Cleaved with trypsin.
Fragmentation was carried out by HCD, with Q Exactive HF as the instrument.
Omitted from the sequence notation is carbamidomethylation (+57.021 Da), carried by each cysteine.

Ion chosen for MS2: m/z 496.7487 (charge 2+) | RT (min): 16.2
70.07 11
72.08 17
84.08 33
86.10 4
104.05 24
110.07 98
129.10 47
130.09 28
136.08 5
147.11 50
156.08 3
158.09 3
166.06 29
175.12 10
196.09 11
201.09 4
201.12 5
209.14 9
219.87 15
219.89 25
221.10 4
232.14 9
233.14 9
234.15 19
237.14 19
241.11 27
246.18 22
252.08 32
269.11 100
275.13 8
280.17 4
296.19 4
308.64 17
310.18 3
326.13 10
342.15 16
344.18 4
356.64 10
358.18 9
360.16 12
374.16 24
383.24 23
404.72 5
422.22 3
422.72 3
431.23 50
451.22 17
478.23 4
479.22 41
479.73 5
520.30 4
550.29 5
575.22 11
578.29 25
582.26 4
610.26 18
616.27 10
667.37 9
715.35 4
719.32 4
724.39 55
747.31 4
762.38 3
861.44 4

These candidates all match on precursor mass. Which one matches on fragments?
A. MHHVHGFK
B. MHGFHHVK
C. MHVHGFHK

MHGFHHVK, candidate B.

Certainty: 99%
Labelled peaks: y1 at 147.11 | y2 at 246.18 | y3 at 383.24 | y4 at 520.30 | y5 at 667.37 | y6 at 724.39 | y7 at 861.44 | y7 2+ at 431.23 | b2 at 269.11 | b3 at 326.13 | b5 at 610.26 | b6 at 747.31 | b6 2+ at 374.16 | y1-H2O at 129.10 | y1-NH3 at 130.09 | a2 at 241.11 | a5 at 582.26 | a6 at 719.32 | internal HV-CO at 209.14 | internal HV at 237.14 | internal HH at 275.13 | internal HGF at 342.15 | internal HGFH at 479.22 | Imm-V at 72.08 | Imm-K-NH3 at 84.08 | Imm-M at 104.05 | Imm-H at 110.07